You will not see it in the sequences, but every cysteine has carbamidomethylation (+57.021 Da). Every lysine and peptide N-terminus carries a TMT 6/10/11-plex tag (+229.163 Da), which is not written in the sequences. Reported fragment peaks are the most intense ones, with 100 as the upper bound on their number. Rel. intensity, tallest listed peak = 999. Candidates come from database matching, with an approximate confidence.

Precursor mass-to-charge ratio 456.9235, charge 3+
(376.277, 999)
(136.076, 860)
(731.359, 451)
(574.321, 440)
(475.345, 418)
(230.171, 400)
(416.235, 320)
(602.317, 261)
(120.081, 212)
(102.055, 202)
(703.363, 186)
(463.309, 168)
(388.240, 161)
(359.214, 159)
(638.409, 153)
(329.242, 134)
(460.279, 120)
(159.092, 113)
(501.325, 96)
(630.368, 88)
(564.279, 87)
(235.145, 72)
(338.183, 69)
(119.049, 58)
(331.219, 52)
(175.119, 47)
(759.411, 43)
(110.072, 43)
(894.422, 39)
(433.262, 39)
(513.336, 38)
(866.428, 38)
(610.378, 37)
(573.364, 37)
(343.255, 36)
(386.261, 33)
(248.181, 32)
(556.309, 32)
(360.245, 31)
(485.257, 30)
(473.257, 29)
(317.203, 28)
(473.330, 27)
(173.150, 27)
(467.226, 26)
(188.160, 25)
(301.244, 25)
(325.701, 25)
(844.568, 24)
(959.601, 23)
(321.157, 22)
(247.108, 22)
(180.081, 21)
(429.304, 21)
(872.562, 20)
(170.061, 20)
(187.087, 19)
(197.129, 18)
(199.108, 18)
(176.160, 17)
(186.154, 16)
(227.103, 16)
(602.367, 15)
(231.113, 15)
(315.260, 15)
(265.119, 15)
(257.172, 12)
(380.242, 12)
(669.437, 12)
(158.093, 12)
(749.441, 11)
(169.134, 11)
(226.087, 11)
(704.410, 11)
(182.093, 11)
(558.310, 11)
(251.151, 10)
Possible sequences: {"EGWEYVK": "confident, 99%"}
Modifications: only the fixed ones; Molecular formula: C59[13C]8H99N11[15N]2O17; Mass error: -0.3 ppm; Matched intensity: 70%; Bond coverage: 6 of 6; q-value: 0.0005; Protein match: MICOS complex subunit MIC13 (MICOS13, Q5XKP0); Residues: 108-114; Species: Homo sapiens; Neutral mass: 1367.749 Da
Marked peaks:
y1: 376.28
y2: 475.35
y3: 638.41
b1: 359.21
b2: 416.24
b3: 602.32
b4: 731.36
b5: 894.42
y4-H2O: 749.44
a1: 331.22
a2: 388.24
a3: 574.32
a4: 703.36
a5: 866.43
imm. E: 102.06
imm. Y: 136.08
imm. W: 159.09
cleaved tag: 230.17

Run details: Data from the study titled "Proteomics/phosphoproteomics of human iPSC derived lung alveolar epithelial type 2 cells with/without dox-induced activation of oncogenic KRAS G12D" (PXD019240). Organism of origin: Homo sapiens. The sample: strain: iPSC line with NKX2-1 GFP and SFTPC tdTomato reporters; material: iPSC-derived alveolar epithelial type 2 cells; genotype: doxycycline-inducible KRAS G12D in AAVS1; extract: whole proteome; tmt mix: doxycycline vs vehicle. The proteins had been digested by trypsin. For these measurements the instrument was Q Exactive HF-X. Note that fragments of known charge are reported as if singly charged.